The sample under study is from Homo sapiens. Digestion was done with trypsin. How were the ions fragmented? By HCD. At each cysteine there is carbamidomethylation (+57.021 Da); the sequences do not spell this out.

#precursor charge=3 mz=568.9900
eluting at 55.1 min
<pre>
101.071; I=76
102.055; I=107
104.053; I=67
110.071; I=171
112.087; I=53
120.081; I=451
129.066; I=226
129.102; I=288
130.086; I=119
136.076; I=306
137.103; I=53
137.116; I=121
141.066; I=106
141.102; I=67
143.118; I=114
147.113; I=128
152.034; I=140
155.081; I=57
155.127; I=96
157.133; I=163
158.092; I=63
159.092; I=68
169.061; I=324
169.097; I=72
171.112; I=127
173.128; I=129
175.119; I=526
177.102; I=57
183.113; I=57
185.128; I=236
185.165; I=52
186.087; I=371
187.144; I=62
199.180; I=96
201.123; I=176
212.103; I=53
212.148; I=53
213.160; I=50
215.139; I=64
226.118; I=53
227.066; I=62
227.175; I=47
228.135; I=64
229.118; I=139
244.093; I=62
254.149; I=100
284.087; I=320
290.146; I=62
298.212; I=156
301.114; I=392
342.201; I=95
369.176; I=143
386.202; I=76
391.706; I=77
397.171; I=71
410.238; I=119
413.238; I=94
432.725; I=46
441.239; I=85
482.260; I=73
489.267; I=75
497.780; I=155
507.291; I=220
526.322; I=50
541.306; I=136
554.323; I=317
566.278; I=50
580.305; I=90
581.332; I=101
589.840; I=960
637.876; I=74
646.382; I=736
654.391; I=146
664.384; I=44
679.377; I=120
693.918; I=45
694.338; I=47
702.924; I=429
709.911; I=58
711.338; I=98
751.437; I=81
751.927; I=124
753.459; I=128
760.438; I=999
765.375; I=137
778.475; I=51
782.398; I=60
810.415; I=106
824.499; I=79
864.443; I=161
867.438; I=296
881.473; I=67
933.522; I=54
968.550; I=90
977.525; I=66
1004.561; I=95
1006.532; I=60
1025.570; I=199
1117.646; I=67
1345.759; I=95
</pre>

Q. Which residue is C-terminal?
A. R, that is, arginine.

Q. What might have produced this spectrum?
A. GQDLLALIVAQHRDR - almost certain, 99%

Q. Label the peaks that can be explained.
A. 101.071 is imm. Q, 110.071 is imm. H, 112.087 is imm. R-17, 143.118 is int. VA-28, 157.133 is int. LA-28, 158.092 is a2, 169.061 is b2-17, 171.112 is int. VA, 175.119 is y1, 185.128 is int. LA, 185.165 is int. IV-28, 186.087 is b2, 199.180 is int. LL-28, 201.123 is int. DL-28, 213.160 is int. IV, 227.175 is int. LL, 229.118 is int. DL, 244.093 is int. QD, 284.087 is b3-17, 290.146 is y2, 298.212 is int. LLA, 301.114 is b3, 342.201 is int. DLL, 391.706 is y6(2+), 397.171 is b4-17, 413.238 is int. DLLA, 432.725 is y7-17(2+), 441.239 is y7(2+), 489.267 is y8-17(2+), 497.780 is y8(2+), 507.291 is y13(3+), 554.323 is y9(2+), 566.278 is y4-17, 580.305 is b6-18, 581.332 is y10-17(2+), 589.840 is y10(2+), 646.382 is y11(2+), 693.918 is y12-18(2+), 694.338 is y5-17, 702.924 is y12(2+), 751.437 is y13-18(2+), 751.927 is y13-17(2+), 760.438 is y13(2+), 765.375 is y6-17, 782.398 is y6, 864.443 is y7-17, 881.473 is y7, 977.525 is y8-17